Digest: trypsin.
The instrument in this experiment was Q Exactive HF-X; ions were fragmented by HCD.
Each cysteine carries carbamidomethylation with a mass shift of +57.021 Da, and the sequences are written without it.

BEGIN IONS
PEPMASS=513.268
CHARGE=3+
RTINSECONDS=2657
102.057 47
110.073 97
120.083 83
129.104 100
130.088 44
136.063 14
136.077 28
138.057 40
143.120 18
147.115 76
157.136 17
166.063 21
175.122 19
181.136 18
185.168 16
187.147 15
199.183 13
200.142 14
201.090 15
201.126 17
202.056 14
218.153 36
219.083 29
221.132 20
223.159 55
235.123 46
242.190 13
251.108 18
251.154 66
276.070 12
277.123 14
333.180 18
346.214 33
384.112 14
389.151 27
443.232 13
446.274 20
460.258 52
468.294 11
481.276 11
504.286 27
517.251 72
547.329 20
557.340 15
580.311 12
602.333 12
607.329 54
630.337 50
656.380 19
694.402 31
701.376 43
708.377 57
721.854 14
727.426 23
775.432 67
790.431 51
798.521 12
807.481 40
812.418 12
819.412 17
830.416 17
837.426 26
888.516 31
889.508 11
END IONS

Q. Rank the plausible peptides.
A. KLCDLAETFNGAAK
Match confidence: 99%

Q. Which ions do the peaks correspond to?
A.
  129.104 y1-H2O
  120.083 immonium F
  147.115 y1
  517.251 b4
  708.377 y7
  607.329 y6
  460.258 y5
  630.337 b5
  102.057 immonium E
  130.088 y1-NH3
  701.376 b6
  218.153 y2
  346.214 y4
  837.426 y8
  201.126 y2-NH3
  819.412 y8-H2O
  830.416 b7
  200.142 y2-H2O
  443.232 y5-NH3
  242.190 b2

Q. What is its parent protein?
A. phosphomevalonate kinase (MX635_00800, A0AAW8R9D7, Carnobacterium divergens), residues 300 to 313; it is shared, with other genes numbering 1.

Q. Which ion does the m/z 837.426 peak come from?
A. At m/z 837.426 the ion is y8, which denotes the last 8 residues (ETFNGAAK), charge 1+.

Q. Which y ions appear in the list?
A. y1, y2, y4, y5, y6, y7 and y8.